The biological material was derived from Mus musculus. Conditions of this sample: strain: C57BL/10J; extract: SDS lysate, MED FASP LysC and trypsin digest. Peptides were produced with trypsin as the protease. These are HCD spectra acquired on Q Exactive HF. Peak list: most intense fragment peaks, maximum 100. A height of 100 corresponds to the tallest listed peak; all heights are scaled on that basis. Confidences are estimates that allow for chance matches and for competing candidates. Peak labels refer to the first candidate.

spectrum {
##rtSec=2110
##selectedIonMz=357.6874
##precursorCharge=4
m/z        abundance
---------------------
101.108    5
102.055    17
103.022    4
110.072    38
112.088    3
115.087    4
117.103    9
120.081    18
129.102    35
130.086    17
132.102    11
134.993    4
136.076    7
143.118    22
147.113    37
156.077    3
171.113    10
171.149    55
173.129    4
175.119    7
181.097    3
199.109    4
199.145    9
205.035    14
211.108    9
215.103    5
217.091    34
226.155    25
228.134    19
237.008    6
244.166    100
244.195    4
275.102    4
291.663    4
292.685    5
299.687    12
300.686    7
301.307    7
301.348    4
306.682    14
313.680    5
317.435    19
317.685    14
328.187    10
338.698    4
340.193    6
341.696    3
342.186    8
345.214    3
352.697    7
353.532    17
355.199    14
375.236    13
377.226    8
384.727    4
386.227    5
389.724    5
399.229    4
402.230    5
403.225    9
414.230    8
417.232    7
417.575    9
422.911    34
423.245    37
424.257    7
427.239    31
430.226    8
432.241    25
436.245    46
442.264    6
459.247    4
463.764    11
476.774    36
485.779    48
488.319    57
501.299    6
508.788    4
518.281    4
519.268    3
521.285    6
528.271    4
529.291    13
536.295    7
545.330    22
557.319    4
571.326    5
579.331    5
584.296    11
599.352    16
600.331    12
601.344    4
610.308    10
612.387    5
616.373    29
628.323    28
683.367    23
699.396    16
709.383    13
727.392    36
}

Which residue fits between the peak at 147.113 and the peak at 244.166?
Delta = 97.053; match: proline (P) (residue mass 97.053).

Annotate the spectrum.
m/z 101.108: Imm-K
m/z 102.055: a1
m/z 110.072: Imm-H
m/z 112.088: Imm-R-NH3
m/z 120.081: Imm-F
m/z 129.102: y1-H2O
m/z 130.086: y1-NH3
m/z 147.113: y1
m/z 226.155: y2-H2O
m/z 244.166: y2
m/z 342.186: b5 2+
m/z 355.199: y3-H2O
m/z 389.724: b6-H2O 2+
m/z 518.281: b4-H2O
m/z 519.268: b4-NH3
m/z 528.271: b9 2+
m/z 536.295: b4
m/z 584.296: y10-H2O 2+
m/z 683.367: b5

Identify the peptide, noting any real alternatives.
ELRHFISGDEPK
How sure: high, 99%

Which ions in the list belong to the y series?
y1 and y2.